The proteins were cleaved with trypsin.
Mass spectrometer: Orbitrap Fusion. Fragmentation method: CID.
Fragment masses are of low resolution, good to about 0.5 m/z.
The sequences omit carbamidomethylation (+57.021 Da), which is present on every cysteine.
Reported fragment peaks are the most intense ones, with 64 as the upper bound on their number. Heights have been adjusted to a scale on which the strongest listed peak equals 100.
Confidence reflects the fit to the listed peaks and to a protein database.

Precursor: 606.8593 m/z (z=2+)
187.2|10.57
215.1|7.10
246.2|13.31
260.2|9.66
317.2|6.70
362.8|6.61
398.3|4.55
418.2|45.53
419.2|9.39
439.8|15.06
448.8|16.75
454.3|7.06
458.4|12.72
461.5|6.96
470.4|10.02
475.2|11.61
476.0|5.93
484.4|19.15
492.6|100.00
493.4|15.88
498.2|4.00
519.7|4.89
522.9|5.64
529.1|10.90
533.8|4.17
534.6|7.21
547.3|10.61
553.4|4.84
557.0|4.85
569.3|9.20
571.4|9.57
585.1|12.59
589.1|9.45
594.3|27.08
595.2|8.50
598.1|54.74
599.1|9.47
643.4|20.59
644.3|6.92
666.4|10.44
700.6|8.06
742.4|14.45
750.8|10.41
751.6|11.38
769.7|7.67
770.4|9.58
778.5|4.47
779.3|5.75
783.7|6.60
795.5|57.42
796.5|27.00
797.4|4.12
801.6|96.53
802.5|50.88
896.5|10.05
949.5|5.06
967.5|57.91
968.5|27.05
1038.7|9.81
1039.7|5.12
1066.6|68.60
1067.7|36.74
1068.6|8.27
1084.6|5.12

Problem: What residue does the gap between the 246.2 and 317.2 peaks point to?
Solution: It works out to 71.0, which fits alanine (A) (residue mass 71.0).

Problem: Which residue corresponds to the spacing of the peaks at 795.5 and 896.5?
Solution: It works out to 101.0, which fits threonine (T) (residue mass 101.0).

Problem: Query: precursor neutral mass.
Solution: The value is 1211.704 Da, the product of (m/z − 1.00728) and 2.

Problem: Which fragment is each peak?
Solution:
y2	246.2
y3	317.2
b7++	398.3
y4	418.2
y4 isotope	419.2
b8++	448.8
b4	454.3
y8++	458.4
b9++	484.4
y9++	522.9
b10++	533.8
y5	547.3
b5	553.4
y10++	571.4
precursor-H2O++	598.1
y6-NH3	643.4
y6-NH3 isotope	644.3
b6	666.4
y7-NH3	742.4
b7-NH3	778.5
b7	795.5
b7 isotope	796.5
b8	896.5
b9-H2O	949.5
b9	967.5
b9 isotope	968.5
b10	1066.6
b10 isotope	1067.7

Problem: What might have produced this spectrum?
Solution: APERVIETAVK
Match probability: 99%
Runners-up: none

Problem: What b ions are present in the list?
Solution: b4, b5, b6, b7, b8, b9 and b10.

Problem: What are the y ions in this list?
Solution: y2, y3, y4, y5, y8, y9 and y10.

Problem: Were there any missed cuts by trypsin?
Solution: 1: after R4.